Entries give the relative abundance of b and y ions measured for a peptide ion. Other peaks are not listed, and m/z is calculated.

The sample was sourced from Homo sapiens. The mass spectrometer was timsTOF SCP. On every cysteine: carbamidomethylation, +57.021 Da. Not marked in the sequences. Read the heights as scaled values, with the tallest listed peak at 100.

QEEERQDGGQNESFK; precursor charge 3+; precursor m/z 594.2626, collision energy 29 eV
294.1812 80 y2
381.2133 41 y3
510.2558 55 y4
515.2152 86 b9^2
624.2988 95 y5
633.2971 93 y11^2
636.2660 78 b11^2
672.2947 57 b5
697.8184 72 y12^2
700.7873 74 b12^2
752.3574 70 y6
809.3788 45 y7
826.8610 100 y14^2
866.4003 53 y8

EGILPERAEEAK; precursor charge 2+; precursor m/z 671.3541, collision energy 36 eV
300.1554 47 b3
347.1925 53 y3
413.2395 46 b4
476.2351 47 y4
547.2722 25 y5
703.3734 19 y6
832.4159 34 y7
929.4687 100 y8
995.5156 26 b9
1042.5527 43 y9
1195.5953 34 b11
1212.6583 22 y11

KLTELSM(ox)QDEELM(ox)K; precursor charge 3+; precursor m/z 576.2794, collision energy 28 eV
242.1863 60 b2
294.1482 60 y2
343.2340 30 b3
407.2323 42 y3
410.2177 69 b7^2
454.7051 23 y7^2
472.2766 32 b4
474.2469 52 b8^2
528.2228 100 y8^2
536.2748 45 y4
571.7388 53 y9^2
585.3607 52 b5
628.2809 40 y10^2
665.3174 74 y5
672.3926 51 b6
717.3450 49 b12^2
743.3260 40 y12^2
780.3444 52 y6
819.4280 23 b7
908.4030 38 y7
947.4866 35 b8
1055.4384 14 y8
1320.5988 31 b11

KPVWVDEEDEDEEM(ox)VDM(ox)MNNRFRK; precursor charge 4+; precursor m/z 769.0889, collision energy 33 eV
325.2234 32 b3
427.7240 77 b7^2
511.3027 44 b4
549.7587 55 b9^2
610.3712 28 b5
614.2800 51 b10^2
614.2897 56 y9^2
663.8239 60 y10^2
671.7935 100 b11^2
725.3981 5 b6
736.3148 53 b12^2
737.3416 57 y11^2
800.8361 24 b13^2
854.4407 23 b7
866.3842 21 y13^2
923.8880 47 b15^2
923.8976 53 y14^2
983.4833 10 b8
988.4189 51 y15^2
1098.5103 38 b9
1227.5529 37 b10

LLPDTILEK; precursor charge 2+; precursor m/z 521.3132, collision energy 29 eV
227.1754 28 b2
276.1554 37 y2
389.2395 27 y3
502.3235 20 y4
540.3028 27 b5
603.3712 23 y5
718.3981 41 y6
815.4509 100 y7
928.5350 18 y8

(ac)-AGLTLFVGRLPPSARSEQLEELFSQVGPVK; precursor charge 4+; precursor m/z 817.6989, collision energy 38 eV
284.1605 100 b3
343.2340 66 y3
385.2082 50 b4
400.2554 37 y4
431.2451 61 y8^2
479.2794 29 b9^2
498.2922 55 b5
499.3239 60 y5
584.3478 82 b11^2
645.3607 43 b6
714.4145 40 y7
861.4829 46 y8
923.4889 30 y16^2
962.0260 57 b18^2
974.5670 20 y9
1051.0498 63 y19^2
1070.6357 47 b10
1083.0894 68 b20^2
1099.5762 85 y20^2
1103.6095 33 y10
1147.6106 73 b21^2

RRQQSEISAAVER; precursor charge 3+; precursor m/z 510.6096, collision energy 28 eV
237.6372 34 y4^2
328.6830 50 b5^2
393.2043 66 b6^2
403.2299 34 y3
441.2681 63 b3
474.2671 44 y4
481.2511 60 y9^2
493.2623 45 b8^2
528.7809 45 b9^2
545.3042 24 y5
564.2994 59 b10^2
609.3097 60 y11^2
613.8336 50 b11^2
632.3362 100 y6
678.3549 55 b12^2
687.3602 50 y12^2
745.4203 36 y7

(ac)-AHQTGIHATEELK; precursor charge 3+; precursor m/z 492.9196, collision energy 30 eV
251.1139 45 b2
260.1969 65 y2
269.1244 44 b5^2
379.1725 48 b3
389.2395 80 y3
394.1959 100 b7^2
414.2165 71 y7^2
429.7145 61 b8^2
470.7585 63 y8^2
480.2201 61 b4
480.2383 69 b9^2
499.2693 77 y9^2
518.2820 32 y4
537.2416 87 b5
544.7596 78 b10^2
549.7931 59 y10^2
609.2809 52 b11^2
613.8224 81 y11^2
619.3297 49 y5
650.3256 75 b6
665.8229 45 b12^2
682.3519 58 y12^2
690.3668 97 y6
787.3846 41 b7
827.4258 60 y7
959.4694 41 b9
1088.5120 39 b10

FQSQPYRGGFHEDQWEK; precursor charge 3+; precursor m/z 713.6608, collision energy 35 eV
276.1343 99 b2
363.1663 60 b3
462.2347 67 y3
486.2145 91 y7^2
491.2249 86 b4
588.2595 45 y9^2
588.2776 100 b5
590.2933 56 y4
705.3203 64 y5
776.3524 58 y12^2
824.8788 8 y13^2
839.3738 68 b14^2
932.4135 83 b15^2
932.4241 65 y15^2
1021.4850 23 b9

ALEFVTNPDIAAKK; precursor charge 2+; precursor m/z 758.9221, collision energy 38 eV
275.2078 41 y2
314.1711 48 b3
461.2395 100 b4
560.3079 29 b5
661.3555 54 b6
742.4457 14 y7
856.4887 38 y8
957.5364 49 y9
1056.6047 33 y10
1171.5994 33 b11
1203.6732 25 y11

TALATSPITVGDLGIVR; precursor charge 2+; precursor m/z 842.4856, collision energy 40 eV
286.1761 77 b3
357.2133 81 b4
545.2930 65 b6
557.3770 42 y5
642.3457 45 b7
672.4039 100 y6
729.4254 80 y7
755.4298 62 b8
828.4938 41 y8
856.4775 79 b9
929.5414 25 y9
1139.6783 52 y11
1226.7103 17 y12